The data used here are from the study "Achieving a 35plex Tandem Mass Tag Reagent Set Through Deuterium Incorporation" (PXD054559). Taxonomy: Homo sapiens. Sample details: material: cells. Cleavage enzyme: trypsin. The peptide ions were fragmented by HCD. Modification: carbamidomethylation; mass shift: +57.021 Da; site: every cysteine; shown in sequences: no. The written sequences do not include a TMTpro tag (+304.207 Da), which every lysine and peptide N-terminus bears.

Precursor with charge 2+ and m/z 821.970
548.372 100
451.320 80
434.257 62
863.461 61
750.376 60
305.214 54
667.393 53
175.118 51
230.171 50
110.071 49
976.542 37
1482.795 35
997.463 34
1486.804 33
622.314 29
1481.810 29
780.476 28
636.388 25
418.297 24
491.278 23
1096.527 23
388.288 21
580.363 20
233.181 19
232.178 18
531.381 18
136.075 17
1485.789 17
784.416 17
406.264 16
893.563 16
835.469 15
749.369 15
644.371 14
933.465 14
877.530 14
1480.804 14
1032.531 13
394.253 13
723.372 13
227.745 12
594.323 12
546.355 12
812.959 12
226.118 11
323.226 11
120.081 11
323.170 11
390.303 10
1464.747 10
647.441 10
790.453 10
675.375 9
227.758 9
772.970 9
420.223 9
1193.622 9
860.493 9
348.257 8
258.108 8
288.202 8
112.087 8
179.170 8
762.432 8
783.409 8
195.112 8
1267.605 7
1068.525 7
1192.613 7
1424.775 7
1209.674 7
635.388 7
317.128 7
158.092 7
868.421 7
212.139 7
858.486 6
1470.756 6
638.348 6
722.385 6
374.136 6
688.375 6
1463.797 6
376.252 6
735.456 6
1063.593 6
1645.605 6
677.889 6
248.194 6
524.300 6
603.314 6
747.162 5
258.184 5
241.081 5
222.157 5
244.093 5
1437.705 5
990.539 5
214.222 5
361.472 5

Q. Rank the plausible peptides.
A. {"EGMQLISEK": "99%"}

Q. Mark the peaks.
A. 451.320 [y1+ +K]; 580.363 [y2+ +E]; 667.393 [y3+ +S]; 780.476 [y4+ +I]; 893.563 [y5+ +L]; 1209.674 [y8+ +GMQ]; 434.257 [b1+ +E]; 491.278 [b2+ +G]; 622.314 [b3+ +M]; 750.376 [b4+ +Q]; 863.461 [b5+ +L]; 976.542 [b6+ +I]; 1192.613 [b8+ +SE]; 406.264 [a1+]; 594.323 [a3+]; 722.385 [a4+]; 835.469 [a5+]; 812.959 [parent-H2O++]; 317.128 [internal-GMQ]; 305.214 [intact tag]; 1193.622 [b8+ 13C]

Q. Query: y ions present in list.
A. y1, y2, y3, y4, y5 and y8.

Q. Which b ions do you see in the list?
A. b1, b2, b3, b4, b5, b6 and b8.

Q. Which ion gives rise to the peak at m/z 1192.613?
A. m/z 1192.613 corresponds to b8+, i.e. the first 8 residues (EGMQLISE), charge 1+.

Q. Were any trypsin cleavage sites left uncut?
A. The peptide contains none.